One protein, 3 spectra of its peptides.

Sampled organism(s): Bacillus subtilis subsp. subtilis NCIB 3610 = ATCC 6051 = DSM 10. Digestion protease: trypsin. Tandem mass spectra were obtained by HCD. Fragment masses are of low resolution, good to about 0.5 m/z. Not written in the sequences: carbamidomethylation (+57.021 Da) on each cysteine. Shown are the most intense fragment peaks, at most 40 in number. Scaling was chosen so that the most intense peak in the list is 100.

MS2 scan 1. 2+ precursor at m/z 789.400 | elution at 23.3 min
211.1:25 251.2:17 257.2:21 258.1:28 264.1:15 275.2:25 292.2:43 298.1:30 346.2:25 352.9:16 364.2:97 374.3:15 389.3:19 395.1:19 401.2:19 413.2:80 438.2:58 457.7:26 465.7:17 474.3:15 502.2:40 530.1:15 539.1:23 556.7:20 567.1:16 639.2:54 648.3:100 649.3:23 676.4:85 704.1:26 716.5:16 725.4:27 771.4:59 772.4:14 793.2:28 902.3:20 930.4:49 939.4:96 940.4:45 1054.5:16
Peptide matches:
1. LLHCDPGHPIYQK | 0.99
Labelled peaks:
| m/z | ion |
|---|---|
| 257.2 | y2-H2O |
| 258.1 | y2-NH3 |
| 275.2 | y2 |
| 346.2 | b3-H2O |
| 364.2 | b3 |
| 438.2 | y3 |
| 465.7 | b8 2+ |
| 639.2 | b5 |
| 648.3 | y5 |
| 649.3 | y5 iso1 |
| 676.4 | y11 2+ |
| 716.5 | b12 2+ |
| 793.2 | b7 |
| 930.4 | b8 |
| 939.4 | y8 |
| 940.4 | y8 iso1 |
| 1054.5 | y9 |

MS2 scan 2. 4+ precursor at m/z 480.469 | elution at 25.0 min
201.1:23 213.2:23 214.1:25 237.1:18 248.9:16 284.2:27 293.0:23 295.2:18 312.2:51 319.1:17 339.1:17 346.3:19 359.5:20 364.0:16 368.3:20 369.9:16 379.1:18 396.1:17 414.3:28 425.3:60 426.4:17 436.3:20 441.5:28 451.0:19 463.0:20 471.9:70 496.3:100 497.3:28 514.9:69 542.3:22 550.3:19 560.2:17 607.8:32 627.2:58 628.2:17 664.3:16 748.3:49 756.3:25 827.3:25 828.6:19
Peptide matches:
1. M(+15.99)ASHAQGTYEAEMALHR | 0.99
Labelled peaks:
| m/z | ion |
|---|---|
| 201.1 | b2-H2O |
| 213.2 | y3 2+ or b4-H2O 2+ |
| 295.2 | y2-NH3 |
| 312.2 | y2 |
| 414.3 | y7 2+ |
| 425.3 | y3 |
| 426.4 | y3 iso1 |
| 496.3 | y4 |
| 497.3 | y4 iso1 |
| 560.2 | y9 2+ |
| 627.2 | y5 |
| 628.2 | y5 iso1 |
| 756.3 | y6 |
| 827.3 | y7 |

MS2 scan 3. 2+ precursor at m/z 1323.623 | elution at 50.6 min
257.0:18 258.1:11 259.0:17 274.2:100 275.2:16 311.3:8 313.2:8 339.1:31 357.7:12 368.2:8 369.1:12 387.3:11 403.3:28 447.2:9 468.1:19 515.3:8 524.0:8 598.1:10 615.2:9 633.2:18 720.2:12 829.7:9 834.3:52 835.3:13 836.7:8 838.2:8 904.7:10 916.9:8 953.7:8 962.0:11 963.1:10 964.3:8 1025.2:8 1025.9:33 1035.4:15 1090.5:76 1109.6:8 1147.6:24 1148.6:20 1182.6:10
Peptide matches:
1. (-17.03)-QQVEEQINRFDELAENSTEEVR | 0.99
Labelled peaks:
| m/z | ion |
|---|---|
| 257.0 | y2-NH3 |
| 274.2 | y2 |
| 339.1 | b3 |
| 403.3 | y3 |
| 468.1 | b4 |
| 515.3 | y4-NH3 |
| 615.2 | y5-H2O |
| 633.2 | y5 |
| 720.2 | y6 |
| 834.3 | y7 |
| 835.3 | y7 iso1 |
| 838.2 | b7 |
| 1025.9 | y17 2+ |
| 1147.6 | y10 |
| 1148.6 | y10 iso1 |

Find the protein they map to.
Aminopyrimidine aminohydrolase (tenA, P25052).

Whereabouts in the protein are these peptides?
MASHAQGTYEAEMALHR (71-87), LLHCDPGHPIYQK (146-158), QQVEEQINRFDELAENSTEEVR (170-191).

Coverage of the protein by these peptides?
Coverage by residue: 52 of 236 (22%).